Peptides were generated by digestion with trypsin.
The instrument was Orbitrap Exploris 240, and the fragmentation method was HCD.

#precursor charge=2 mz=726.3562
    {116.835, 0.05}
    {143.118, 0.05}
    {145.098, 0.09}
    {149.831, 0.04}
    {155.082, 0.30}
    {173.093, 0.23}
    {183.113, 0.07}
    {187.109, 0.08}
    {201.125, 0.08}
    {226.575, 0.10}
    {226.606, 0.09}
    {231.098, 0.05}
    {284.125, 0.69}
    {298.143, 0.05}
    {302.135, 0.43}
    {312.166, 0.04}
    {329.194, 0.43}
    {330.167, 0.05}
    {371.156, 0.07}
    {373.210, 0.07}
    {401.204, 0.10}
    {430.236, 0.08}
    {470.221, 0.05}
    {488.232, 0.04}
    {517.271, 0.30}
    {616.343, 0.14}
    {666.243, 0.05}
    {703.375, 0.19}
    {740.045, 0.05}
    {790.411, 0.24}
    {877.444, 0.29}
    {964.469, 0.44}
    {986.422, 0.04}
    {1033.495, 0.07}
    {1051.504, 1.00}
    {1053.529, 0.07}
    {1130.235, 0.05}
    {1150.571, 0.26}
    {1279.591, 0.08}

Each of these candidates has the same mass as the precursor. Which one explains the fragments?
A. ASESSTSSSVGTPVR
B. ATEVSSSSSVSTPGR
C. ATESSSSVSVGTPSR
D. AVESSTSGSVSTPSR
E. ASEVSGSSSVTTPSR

Option: B; peptide: ATEVSSSSSVSTPGR. Compare the matched b and y ions: 0 for A, 14 for B, 7 for C, 2 for D and 0 for E.

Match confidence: confident
Fragment matches: y11 1051.504, b3-H2O 284.125, y10 964.469, y3 329.194, b3 302.135, y5 517.271, b2-H2O 155.082, y9 877.444, y12 1150.571, y8 790.411, b2 173.093, y7 703.375, y6 616.343, b4 401.204, a2 145.098, int VS 187.109, y4 430.236, a4 373.210, y11-H2O 1033.495, int TE 231.098, int TEV 330.167, b5-H2O 470.221, y3-NH3 312.166, b5 488.232